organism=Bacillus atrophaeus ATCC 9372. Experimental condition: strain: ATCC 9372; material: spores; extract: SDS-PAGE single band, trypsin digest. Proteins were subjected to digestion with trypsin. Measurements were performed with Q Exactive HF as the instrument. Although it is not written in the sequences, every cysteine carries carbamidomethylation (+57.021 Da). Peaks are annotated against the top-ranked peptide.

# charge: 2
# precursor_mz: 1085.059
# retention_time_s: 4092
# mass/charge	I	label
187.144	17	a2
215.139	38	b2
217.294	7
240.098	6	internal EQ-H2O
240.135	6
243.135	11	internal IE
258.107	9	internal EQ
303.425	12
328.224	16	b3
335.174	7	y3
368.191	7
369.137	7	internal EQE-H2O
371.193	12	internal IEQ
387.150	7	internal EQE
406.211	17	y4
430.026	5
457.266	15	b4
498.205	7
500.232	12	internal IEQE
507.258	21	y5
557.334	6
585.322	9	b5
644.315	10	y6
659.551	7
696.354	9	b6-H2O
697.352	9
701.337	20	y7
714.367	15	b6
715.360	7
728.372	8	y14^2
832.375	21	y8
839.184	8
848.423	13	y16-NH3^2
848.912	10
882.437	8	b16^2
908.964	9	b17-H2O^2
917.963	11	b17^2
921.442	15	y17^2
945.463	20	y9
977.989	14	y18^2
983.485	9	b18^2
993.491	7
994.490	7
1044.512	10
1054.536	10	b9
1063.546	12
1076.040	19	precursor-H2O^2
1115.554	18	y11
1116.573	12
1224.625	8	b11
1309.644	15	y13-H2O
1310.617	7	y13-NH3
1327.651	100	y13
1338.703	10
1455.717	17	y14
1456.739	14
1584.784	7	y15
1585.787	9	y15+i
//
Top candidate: TIIEQEKPDAVIMGHTAMGK
Match probability: 99%
Runners-up: none
Modifications: none; Matched intensity: 79%; Backbone bonds with an ion: 15 of 19; Protein's organism: Bacillus atrophaeus; Neutral mass: 2168.103 Da